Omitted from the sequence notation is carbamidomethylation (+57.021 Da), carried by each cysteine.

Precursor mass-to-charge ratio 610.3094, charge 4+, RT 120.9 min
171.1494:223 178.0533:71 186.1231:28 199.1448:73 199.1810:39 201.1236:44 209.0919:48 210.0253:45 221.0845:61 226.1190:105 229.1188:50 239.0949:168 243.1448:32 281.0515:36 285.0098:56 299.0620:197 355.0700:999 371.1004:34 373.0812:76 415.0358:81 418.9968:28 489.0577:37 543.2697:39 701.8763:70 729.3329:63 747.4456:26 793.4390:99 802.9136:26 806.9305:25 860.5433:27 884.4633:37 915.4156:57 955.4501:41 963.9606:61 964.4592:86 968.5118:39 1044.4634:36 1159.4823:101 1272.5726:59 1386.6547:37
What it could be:
#1 VVANKPASGTQIIDEWGEHQMK	0.90
Calculated mass: 2437.2060 Da
Species: Staphylococcus aureus
Neutral mass: 2437.208 Da
Fragment matches:
171.1494 223 a2
178.0533 71 n/a
186.1231 28 n/a
199.1448 73 b2
199.1810 39 n/a
201.1236 44 n/a
209.0919 48 n/a
210.0253 45 n/a
221.0845 61 n/a
226.1190 105 n/a
229.1188 50 n/a
239.0949 168 n/a
243.1448 32 n/a
281.0515 36 n/a
285.0098 56 n/a
299.0620 197 n/a
355.0700 999 n/a
371.1004 34 n/a
373.0812 76 n/a
415.0358 81 n/a
418.9968 28 n/a
489.0577 37 n/a
543.2697 39 y4
701.8763 70 n/a
729.3329 63 y6
747.4456 26 n/a
793.4390 99 n/a
802.9136 26 n/a
806.9305 25 n/a
860.5433 27 n/a
884.4633 37 n/a
915.4156 57 y7
955.4501 41 y17-NH3++
963.9606 61 y17++
964.4592 86 y17++ M+1
968.5118 39 n/a
1044.4634 36 y8
1159.4823 101 y9
1272.5726 59 y10
1386.6547 37 n/a

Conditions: Organism of origin: Staphylococcus aureus. Recorded for this sample: material: cytoplasmic proteins; method: label-free nanoLC-MS/MS. Cleaved with trypsin.